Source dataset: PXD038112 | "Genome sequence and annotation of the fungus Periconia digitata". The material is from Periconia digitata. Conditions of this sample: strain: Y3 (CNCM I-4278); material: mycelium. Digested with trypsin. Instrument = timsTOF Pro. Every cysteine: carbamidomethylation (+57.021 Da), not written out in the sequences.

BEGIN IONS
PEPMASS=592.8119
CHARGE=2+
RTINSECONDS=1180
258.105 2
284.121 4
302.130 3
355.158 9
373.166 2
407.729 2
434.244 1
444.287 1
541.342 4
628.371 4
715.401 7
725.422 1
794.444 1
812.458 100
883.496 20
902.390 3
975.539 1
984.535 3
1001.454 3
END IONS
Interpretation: [Acetyl]-SATAPSSPAVVR
Assignment confidence: confident
Chemical formula: C50H85N15O18
Theoretical neutral mass: 1183.6197 Da
Precursor error: -8.8 ppm
Bonds covered: 7 of 11
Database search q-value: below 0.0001
Protein match: non-specific serine/threonine protein kinase (PDIGIT_LOCUS1161, A0A9W4U5P3)
Marked peaks:
812.458 y8
883.496 y9
355.158 b4-H2O
715.401 y7
284.121 b3-H2O
541.342 y5
628.371 y6
302.130 b3
984.535 y10
373.166 b4
444.287 y4
794.444 y8-H2O